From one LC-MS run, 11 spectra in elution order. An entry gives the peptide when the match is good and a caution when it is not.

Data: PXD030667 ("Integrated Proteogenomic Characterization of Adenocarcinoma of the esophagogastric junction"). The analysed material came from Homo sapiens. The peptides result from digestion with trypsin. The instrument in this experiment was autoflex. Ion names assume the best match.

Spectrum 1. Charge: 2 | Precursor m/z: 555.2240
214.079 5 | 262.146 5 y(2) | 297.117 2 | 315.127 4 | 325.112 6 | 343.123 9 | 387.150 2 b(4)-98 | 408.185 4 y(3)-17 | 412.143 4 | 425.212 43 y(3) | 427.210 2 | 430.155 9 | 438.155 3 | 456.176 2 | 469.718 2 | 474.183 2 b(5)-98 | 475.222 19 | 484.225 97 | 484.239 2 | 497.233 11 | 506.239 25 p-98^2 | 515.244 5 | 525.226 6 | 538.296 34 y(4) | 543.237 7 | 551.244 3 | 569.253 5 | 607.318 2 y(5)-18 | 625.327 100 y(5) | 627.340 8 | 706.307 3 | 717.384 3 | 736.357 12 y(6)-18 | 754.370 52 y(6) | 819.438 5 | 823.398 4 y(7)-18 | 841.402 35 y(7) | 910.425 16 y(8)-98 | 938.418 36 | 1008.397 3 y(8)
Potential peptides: {"TS[Phospho]SESIYSR": 0.95}
Formula: C42H69N12O21P
Calculated mass: 1108.4438 Da
Explained intensity: 57%
Order not fixed by the main ion series: S8-R9

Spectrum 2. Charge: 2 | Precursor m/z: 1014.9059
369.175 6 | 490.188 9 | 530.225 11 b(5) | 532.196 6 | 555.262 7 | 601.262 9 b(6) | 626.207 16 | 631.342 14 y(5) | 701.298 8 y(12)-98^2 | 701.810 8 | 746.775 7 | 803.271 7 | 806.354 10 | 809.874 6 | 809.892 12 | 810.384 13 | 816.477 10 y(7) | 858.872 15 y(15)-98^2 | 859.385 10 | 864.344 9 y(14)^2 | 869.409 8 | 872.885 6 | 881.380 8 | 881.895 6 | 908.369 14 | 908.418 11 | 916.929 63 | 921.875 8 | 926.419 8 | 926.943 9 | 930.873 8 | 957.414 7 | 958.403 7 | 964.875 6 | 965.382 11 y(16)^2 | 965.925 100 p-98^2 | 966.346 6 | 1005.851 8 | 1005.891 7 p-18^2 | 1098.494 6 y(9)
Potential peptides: {"VDSPMAYS[Phospho]S[Phospho]N[Deamidated]GKVNDKR": 0.65}

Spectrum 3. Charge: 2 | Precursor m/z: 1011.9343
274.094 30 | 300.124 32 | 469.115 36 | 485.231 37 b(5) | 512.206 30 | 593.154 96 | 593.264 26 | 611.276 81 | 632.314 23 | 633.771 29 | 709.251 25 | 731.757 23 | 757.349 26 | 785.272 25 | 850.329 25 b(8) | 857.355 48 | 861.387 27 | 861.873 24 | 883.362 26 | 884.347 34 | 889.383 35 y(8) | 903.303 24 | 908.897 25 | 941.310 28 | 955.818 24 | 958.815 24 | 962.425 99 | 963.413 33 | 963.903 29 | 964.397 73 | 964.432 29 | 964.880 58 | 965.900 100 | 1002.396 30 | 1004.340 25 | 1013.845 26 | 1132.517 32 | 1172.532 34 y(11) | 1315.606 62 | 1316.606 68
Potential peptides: {"SPTAQS[Phospho]PTPSVEADSPDQK at M+1": 0.15, "S[Phospho]PTAQSPTPSVEADSPDQK at M+1": 0.15}

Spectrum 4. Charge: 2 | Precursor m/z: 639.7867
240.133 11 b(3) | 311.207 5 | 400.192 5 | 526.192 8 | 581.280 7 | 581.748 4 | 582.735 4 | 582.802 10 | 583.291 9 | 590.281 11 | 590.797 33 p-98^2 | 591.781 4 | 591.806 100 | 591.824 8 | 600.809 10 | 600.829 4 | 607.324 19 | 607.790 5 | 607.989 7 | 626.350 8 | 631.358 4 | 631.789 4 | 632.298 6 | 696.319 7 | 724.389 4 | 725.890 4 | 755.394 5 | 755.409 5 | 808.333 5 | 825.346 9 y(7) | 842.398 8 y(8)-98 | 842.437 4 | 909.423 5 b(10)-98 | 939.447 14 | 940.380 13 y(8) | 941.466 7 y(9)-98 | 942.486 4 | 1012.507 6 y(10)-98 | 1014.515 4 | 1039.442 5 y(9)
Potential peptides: {"PAAVDEGSIS[Phospho]PR": 0.75, "PAAVDEGS[Phospho]ISPR": 0.25}

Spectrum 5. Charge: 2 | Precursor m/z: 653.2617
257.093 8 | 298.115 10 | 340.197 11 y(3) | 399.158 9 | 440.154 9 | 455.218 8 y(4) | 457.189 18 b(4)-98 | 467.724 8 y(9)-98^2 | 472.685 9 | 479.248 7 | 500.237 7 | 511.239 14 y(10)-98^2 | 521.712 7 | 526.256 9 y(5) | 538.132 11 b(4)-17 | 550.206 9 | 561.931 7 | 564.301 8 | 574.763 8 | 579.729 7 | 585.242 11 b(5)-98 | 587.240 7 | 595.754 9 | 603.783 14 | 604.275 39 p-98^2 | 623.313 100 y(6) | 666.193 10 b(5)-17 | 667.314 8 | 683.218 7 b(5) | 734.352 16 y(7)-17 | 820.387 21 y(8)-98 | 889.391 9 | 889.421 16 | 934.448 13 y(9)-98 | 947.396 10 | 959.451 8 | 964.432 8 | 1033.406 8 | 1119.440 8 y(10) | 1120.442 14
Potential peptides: {"WSNS[Phospho]QPADLAH": 0.98}
Formula: C53H77N16O21P
Calculated mass: 1304.5187 Da
Explained intensity: 59%
Order not fixed by the main ion series: S2-Q5, L9-H11

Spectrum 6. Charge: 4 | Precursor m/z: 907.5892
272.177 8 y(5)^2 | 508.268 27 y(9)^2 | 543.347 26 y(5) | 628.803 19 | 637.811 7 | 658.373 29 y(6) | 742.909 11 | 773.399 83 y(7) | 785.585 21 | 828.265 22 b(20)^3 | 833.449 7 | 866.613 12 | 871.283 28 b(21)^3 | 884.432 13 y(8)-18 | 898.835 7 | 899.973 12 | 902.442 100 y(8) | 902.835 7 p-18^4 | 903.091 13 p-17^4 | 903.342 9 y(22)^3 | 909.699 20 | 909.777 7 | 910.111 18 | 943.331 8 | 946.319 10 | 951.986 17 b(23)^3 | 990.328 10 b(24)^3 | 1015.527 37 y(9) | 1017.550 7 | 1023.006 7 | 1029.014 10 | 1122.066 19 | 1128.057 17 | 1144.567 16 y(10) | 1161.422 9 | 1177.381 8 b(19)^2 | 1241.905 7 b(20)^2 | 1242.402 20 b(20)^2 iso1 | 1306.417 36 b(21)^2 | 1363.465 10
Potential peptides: {"VDEEDSDEESHHDEM[Oxidation]S[Phospho]EQEEELEDDPTVVK at M+1": 0.35, "VDEEDS[Phospho]DEESHHDEM[Oxidation]SEQEEELEDDPTVVK at M+1": 0.30, "VDEEDSDEES[Phospho]HHDEM[Oxidation]SEQEEELEDDPTVVK at M+1": 0.25}

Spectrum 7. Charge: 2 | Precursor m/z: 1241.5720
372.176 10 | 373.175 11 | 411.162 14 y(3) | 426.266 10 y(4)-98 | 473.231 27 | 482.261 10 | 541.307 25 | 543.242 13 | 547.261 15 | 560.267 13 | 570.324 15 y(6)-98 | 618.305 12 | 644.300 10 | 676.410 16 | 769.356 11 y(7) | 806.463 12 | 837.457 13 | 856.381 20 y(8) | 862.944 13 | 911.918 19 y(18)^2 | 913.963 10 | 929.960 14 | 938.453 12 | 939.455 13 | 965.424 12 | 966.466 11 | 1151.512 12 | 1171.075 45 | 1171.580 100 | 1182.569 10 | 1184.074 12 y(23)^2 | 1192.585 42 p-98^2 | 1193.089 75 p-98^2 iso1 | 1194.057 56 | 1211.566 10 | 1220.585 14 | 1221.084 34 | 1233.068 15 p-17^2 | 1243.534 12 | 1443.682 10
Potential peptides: {"DSLRSTPSHGSVSSLN[Deamidated]STGSLS[Phospho]PK": 0.45, "DSLRSTPSHGSVSSLNSTGSLS[Phospho]PK at M+1": 0.25}

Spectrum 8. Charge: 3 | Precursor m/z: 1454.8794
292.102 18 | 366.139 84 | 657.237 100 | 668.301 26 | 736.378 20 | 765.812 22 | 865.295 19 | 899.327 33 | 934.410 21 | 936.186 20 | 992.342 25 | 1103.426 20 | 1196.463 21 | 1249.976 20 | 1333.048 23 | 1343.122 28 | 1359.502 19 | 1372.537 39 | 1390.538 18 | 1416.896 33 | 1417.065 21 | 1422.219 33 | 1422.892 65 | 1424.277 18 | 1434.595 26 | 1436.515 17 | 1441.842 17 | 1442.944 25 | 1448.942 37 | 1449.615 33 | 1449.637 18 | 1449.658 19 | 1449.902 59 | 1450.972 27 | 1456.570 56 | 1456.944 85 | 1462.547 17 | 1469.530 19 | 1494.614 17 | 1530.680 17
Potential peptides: unassigned

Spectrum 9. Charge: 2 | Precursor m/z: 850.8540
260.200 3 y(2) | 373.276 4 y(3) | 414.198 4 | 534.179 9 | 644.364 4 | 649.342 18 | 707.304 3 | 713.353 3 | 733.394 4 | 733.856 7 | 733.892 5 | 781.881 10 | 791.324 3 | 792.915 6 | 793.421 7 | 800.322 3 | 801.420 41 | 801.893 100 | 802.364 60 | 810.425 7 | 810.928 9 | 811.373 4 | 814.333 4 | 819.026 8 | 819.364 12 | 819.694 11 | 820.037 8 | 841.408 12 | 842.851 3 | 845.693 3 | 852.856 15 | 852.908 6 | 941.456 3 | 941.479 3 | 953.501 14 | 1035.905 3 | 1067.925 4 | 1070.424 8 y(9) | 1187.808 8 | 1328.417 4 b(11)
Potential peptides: {"ERTDQ[Deamidated]NAS[Phospho]DDDILK": 0.20, "ERTDQNAS[Phospho]DDDILK at M+1": 0.15}

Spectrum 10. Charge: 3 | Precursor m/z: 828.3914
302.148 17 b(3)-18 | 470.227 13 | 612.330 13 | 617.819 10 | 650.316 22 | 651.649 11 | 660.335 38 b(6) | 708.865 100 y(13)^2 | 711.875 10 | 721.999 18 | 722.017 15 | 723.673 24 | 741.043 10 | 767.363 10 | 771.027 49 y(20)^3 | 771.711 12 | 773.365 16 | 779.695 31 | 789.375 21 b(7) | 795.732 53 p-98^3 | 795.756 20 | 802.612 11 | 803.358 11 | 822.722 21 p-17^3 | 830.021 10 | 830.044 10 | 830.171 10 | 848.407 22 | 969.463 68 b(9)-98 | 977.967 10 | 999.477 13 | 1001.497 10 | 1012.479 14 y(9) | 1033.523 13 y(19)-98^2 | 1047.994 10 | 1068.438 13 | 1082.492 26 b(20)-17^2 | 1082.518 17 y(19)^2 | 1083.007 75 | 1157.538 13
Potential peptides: {"ATFPDKEPT[Phospho]PPPITSSHLPSHF": 0.60}

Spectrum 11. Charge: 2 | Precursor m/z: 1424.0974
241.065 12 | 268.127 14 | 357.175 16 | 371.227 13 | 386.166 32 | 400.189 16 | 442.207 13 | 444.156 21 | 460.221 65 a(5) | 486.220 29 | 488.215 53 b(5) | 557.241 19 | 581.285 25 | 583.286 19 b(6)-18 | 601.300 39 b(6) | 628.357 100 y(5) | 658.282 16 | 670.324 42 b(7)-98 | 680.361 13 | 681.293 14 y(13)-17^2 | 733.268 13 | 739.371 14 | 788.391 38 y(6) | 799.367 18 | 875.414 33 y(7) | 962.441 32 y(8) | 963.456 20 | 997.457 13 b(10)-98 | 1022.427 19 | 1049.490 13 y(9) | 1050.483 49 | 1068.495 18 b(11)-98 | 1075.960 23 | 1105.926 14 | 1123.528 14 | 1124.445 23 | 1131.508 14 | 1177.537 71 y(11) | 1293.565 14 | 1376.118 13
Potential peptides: {"GMEGLIS[Phospho]PTEAMGNSNGASSSC[Carbamidomethyl]PGWLR at M+1": 0.50, "GMEGLISPTEAMGNS[Phospho]NGASSSC[Carbamidomethyl]PGWLR at M+1": 0.20, "GMEGLISPT[Phospho]EAMGNSN[Deamidated]GASSSC[Carbamidomethyl]PGWLR": 0.10, "GMEGLISPT[Phospho]EAMGNSNGASSSC[Carbamidomethyl]PGWLR at M+1": 0.05}